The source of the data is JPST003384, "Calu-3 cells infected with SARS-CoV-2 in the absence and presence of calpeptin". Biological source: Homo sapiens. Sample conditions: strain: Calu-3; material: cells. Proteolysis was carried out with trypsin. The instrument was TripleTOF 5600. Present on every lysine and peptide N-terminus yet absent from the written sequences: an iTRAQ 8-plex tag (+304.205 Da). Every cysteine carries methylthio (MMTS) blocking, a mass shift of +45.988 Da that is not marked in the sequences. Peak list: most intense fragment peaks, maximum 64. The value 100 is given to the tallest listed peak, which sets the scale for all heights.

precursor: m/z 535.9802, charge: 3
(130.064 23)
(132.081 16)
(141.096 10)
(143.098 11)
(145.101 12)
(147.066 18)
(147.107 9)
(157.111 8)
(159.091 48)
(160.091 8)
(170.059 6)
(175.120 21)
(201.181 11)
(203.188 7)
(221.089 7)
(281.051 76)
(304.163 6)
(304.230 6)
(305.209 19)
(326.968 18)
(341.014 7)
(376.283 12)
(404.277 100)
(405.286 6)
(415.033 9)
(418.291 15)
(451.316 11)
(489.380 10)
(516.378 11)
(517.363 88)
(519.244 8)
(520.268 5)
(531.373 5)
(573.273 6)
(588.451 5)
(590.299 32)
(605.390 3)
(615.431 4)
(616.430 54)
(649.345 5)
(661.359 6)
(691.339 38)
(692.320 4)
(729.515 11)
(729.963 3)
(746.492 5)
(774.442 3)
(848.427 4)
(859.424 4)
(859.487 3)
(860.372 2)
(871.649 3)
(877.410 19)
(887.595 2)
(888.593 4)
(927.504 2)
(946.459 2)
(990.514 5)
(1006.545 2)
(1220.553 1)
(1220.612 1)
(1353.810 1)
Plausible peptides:
#1 VIVLWTANTER - near certain
PTMs: only the fixed ones
Monoisotopic mass: 1604.9193 Da
Intensity explained: 55%
Bonds covered: 9 of 10
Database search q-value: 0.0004
Protein: Inositol-3-phosphate synthase 1 (ISYNA1, Q9NPH2)
Species: Homo sapiens
Precursor neutral mass: 1604.919 Da
Fragment ions:
404.277: b1
517.363: b2
616.430: b3
159.091: imm W
691.339: y6
590.299: y5
175.120: y1
877.410: y7
305.209: intact tag
376.283: a1
729.515: b4
489.380: a2
519.244: y4
304.163: y2
573.273: y5-NH3
990.514: y8